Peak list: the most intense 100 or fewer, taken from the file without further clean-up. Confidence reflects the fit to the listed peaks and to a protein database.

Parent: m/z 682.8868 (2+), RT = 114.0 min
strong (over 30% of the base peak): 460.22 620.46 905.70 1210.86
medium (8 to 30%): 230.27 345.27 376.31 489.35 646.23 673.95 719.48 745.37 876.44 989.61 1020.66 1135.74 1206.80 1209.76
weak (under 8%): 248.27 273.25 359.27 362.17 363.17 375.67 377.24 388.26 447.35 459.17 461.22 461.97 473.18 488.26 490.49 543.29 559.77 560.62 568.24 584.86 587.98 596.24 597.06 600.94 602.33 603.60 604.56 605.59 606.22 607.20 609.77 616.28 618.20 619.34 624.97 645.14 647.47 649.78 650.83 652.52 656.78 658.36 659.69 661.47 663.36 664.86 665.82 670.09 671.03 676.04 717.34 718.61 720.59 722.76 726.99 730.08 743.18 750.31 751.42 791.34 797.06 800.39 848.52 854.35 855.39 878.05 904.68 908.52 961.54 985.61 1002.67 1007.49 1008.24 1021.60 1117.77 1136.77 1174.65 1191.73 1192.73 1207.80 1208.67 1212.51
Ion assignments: 345.27 b1+, 376.31 y1+, 377.24 y1+ 13C, 460.22 b2+, 461.22 b2+ 13C, 489.35 y2+, 490.49 y2+ 13C, 618.20 a3+, 620.46 y3+, 646.23 b3+, 673.95 precursor-H2O++, 717.34 a4+, 719.48 y4+, 720.59 y4+ 13C, 745.37 b4+, 848.52 a5+, 876.44 b5+, 905.70 y5+, 989.61 b6+, 1002.67 y6-H2O+, 1020.66 y6+, 1021.60 y6+ 13C
Top hit: [+229.1629]-N[+0.9840]DWVMLK[+229.1629] [almost certain]
Modifications: a TMT 6/10/11-plex tag on the N-terminus, deamidation on N1 and a TMT 6/10/11-plex tag on K7; Chemical formula: C57[13C]8H103N11[15N]2O16S; Calculated monoisotopic mass: 1363.7576 Da; Error: +1.1 ppm; Share of listed intensity explained: 71%; Protein match: 60S ribosomal protein L3 (PAPYR_9099, A0ABQ8UBZ4); Protein's organism: Paratrimastix pyriformis; Neutral mass: 1363.759 Da; Residues the ladder does not order: none

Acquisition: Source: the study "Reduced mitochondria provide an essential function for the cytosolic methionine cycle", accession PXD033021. The origin of the sample is Paratrimastix pyriformis. Sample conditions: material: cells; tmt channels: differential centrifugation subcellular fractions (LOPIT). Peptides were produced with trypsin as the protease. Note that the data were acquired on Orbitrap Fusion with CID fragmentation. Fragment masses are of low resolution, good to about 0.5 m/z.